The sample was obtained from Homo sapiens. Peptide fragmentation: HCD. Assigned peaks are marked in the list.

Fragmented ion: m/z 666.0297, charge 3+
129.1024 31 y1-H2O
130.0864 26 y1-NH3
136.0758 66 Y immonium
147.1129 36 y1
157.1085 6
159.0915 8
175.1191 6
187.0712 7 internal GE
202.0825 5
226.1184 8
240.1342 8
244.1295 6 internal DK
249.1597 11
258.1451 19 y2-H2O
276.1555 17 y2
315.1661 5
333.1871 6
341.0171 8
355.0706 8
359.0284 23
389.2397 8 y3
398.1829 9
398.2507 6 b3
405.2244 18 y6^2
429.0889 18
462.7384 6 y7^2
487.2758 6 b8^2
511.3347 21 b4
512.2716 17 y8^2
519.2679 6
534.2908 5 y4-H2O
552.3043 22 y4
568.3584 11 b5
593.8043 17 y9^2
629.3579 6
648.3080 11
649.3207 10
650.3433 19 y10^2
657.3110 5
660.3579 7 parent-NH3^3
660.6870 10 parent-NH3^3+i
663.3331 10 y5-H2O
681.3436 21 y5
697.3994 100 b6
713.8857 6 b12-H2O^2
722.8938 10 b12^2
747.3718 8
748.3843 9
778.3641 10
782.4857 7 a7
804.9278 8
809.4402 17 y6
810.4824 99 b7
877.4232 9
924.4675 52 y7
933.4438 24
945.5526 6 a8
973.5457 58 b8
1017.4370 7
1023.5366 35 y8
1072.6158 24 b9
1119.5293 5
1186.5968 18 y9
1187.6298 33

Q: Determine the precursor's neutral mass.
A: Taking the proton mass 1.00728 off the m/z and then multiplying by 3 gives 1995.067 Da.

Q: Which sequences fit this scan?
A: RQLLGELYVDKEYLEK - 99%